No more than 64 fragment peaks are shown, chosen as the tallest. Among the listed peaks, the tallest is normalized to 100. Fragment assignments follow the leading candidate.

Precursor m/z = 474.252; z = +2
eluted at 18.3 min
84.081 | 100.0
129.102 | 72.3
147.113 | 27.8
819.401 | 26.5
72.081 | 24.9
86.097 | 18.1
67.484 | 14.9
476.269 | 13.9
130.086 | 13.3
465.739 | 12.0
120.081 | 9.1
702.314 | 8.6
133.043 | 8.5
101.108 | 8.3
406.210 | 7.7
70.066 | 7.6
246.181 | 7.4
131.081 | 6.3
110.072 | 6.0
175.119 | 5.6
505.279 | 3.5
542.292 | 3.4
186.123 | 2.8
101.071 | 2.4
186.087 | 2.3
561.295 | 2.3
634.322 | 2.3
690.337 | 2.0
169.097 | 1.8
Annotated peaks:
immonium K-NH3 84.081
y1-H2O 129.102
y1 147.113
y7 819.401
immonium V 72.081
y1-NH3 130.086
precursor-NH3++ 465.739
immonium C(cam) 133.043
a1 101.108
y3 406.210
y2 246.181
y4 505.279
b5 542.292
b2 186.123
immonium Q 101.071
y5 634.322
b2-NH3 169.097
Candidate peptides:
1) KGQEVC[Carbamidomethyl]VK	99%
Modifications: carbamidomethylation on C6 | Molecular formula: C39H70N12O13S | Calculated monoisotopic mass: 946.4906 Da | Intensity explained: 77% | Protein match: Eukaryotic translation initiation factor 5B (EIF5B, O60841) | Species: Homo sapiens

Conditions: The sample was sourced from Homo sapiens. Sample conditions: strain: M9-ENL1; material: cell lysate; extract: neutravidin pull-down with biotinylated micheliolide probe. Enzyme: trypsin. Setup: Q Exactive Plus, HCD.